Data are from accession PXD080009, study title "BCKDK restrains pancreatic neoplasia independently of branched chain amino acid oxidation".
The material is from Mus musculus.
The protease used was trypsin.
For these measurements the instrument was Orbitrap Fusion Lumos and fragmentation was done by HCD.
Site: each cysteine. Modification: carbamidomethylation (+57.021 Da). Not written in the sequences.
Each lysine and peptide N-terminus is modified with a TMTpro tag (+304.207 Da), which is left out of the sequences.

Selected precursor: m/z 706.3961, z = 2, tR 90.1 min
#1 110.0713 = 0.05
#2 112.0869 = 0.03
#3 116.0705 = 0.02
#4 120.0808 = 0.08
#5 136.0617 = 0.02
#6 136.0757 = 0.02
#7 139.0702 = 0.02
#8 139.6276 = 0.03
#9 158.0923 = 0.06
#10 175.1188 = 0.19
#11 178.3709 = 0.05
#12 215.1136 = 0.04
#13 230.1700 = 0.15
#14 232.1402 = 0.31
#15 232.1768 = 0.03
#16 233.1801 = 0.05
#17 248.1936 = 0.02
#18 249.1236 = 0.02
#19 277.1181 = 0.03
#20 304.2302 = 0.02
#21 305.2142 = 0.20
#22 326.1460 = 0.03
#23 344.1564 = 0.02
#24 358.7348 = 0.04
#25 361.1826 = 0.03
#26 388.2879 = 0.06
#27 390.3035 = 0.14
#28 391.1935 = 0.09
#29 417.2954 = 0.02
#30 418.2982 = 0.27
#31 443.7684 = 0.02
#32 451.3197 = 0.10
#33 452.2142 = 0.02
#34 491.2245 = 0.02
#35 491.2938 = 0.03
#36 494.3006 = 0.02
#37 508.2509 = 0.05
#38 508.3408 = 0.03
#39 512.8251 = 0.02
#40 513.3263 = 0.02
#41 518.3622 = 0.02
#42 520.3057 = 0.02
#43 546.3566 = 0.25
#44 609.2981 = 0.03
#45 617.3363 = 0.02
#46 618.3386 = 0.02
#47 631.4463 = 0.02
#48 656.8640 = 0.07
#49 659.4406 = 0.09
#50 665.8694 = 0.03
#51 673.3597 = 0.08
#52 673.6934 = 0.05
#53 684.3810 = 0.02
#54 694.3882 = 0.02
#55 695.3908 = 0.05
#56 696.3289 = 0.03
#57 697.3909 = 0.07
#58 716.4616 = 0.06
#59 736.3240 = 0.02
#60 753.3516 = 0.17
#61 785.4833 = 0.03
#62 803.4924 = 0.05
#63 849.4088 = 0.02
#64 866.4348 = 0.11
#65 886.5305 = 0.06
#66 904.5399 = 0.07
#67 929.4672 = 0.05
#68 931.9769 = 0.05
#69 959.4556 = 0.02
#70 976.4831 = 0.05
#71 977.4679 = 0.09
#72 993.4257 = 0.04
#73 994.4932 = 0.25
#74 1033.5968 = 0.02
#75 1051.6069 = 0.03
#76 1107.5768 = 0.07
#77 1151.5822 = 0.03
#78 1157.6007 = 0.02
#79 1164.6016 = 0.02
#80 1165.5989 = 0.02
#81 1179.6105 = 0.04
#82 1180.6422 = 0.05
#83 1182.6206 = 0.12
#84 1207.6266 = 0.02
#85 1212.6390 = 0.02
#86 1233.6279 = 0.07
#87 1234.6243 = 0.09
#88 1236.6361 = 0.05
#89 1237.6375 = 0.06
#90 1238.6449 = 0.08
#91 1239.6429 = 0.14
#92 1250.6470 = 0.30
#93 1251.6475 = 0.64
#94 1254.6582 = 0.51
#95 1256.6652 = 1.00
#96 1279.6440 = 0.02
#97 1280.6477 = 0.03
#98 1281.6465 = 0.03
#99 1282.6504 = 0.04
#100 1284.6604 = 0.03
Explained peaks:
175.1188: y1
232.1402: y2
361.1826: y3
508.2509: y4
609.2981: y5
696.3289: y6
753.3516: y7
866.4348: y8
994.4932: y9
418.2982: b1
546.3566: b2
659.4406: b3
716.4616: b4
803.4924: b5
904.5399: b6
1051.6069: b7
1180.6422: b8
158.0923: y1-NH3
215.1136: y2-NH3
344.1564: y3-NH3
491.2245: y4-NH3
736.3240: y7-NH3
849.4088: y8-NH3
976.4831: y9-H2O
977.4679: y9-NH3
785.4833: b5-H2O
886.5305: b6-H2O
1033.5968: b7-H2O
390.3035: a1
518.3622: a2
631.4463: a3
697.3909: precursor-H2O^2
112.0869: R-NH3 immonium
120.0808: F immonium
305.2142: tag ion
Candidates, best first:
* IQIGSTFEGR | 99%
Chemical formula: C56[13C]7H103N15[15N]2O19
Mass error: -1.1 ppm
Intensity explained: 38%
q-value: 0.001
Source protein: Carboxypeptidase A1 (Cpa1, Q7TPZ8)
Residues: 146-155
Precursor neutral mass: 1410.778 Da